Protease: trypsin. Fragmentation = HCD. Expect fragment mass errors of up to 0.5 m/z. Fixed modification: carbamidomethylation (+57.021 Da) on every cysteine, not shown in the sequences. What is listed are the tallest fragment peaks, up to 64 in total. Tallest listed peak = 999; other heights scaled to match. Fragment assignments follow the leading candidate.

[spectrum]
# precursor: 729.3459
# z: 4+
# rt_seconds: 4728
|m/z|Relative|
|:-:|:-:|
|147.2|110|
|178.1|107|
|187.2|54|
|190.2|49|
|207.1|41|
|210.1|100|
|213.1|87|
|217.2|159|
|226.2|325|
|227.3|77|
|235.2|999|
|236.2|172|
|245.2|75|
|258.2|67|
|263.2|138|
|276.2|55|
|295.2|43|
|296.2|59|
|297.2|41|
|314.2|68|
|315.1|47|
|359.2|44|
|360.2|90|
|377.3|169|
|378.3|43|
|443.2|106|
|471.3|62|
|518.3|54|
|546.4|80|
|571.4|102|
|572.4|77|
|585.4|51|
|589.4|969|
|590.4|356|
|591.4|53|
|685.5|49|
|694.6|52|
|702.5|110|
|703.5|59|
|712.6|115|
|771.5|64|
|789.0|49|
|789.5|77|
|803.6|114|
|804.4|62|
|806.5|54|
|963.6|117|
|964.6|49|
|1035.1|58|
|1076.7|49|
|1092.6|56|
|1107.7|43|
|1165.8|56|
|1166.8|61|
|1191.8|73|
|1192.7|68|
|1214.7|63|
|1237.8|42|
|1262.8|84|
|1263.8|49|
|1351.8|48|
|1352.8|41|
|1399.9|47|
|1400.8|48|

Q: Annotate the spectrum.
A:
mz,ion
147.2,y1
235.2,a2
258.2,y2-H2O
263.2,b2
276.2,y2
359.2,y3-H2O
360.2,b3
377.3,y3
378.3,y3 isotope
471.3,b4-NH3
571.4,y5-H2O
585.4,b5
589.4,y5
590.4,y5 isotope
702.5,y6
703.5,y6 isotope
803.6,y7
804.4,y7 isotope
963.6,y8
964.6,y8 isotope
1076.7,y9
1165.8,y20^2+
1191.8,y10
1192.7,y10 isotope
1262.8,y11
1263.8,y11 isotope
1399.9,y12
1400.8,y12 isotope

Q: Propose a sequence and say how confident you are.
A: YVPKPFDGESFTFHADICTLPDTEK (confidence 99%)

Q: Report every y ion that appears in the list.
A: y1, y2, y3, y5, y6, y7, y8, y9, y10, y11, y12 and y20.

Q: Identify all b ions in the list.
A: b2, b3 and b5.